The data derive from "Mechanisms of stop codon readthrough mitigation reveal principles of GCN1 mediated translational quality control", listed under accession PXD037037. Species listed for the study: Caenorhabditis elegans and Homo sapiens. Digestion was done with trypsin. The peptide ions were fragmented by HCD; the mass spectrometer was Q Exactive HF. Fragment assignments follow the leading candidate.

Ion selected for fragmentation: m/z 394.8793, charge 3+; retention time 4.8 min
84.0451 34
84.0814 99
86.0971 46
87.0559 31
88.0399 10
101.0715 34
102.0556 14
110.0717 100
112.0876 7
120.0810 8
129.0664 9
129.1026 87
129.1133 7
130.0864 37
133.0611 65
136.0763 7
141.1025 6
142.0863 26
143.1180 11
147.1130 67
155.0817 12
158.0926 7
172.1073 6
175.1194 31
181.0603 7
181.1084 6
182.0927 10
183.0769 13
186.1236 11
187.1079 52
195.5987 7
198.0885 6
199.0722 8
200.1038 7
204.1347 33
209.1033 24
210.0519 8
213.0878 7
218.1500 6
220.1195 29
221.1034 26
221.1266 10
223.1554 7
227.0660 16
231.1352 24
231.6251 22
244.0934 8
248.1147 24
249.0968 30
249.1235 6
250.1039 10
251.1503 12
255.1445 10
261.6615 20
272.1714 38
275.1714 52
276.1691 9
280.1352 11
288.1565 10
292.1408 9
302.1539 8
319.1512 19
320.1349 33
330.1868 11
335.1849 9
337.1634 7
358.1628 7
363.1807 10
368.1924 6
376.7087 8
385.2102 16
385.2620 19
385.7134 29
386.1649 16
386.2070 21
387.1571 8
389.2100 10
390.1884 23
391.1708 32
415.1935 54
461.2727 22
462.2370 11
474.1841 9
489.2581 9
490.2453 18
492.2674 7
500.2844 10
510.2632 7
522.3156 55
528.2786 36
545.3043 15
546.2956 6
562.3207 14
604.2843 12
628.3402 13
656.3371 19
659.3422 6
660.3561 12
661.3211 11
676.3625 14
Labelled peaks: y1 (147.1130) | y2 (204.1347) | y3 (275.1714) | y4 (461.2727) | y5 (562.3207) | y6 (676.3625) | y9^2+ (492.2674) | b2 (200.1038) | b3 (337.1634) | y1-H2O (129.1026) | y1-NH3 (130.0864) | y2-H2O (186.1236) | y2-NH3 (187.1079) | y6-NH3 (659.3422) | b2-H2O (182.0927) | b2-NH3 (183.0769) | b3-H2O (319.1512) | b3-NH3 (320.1349) | b4-H2O (390.1884) | b4-NH3 (391.1708) | b4-H2O^2+ (195.5987) | b5-H2O (489.2581) | b6-NH3 (604.2843) | b6-H2O^2+ (302.1539) | a1 (101.0715) | a2 (172.1073) | internal-AVNT (386.2070) | Imm-Q-NH3 (84.0451) | Imm-K-NH3 (84.0814) | Imm-N (87.0559) | Imm-H (110.0717)
First choice: QAHAVNTK(cm)AGK
Confidence: 0.75
Could also be: another sequence or form (0.25)
Measured neutral mass: 1181.616 Da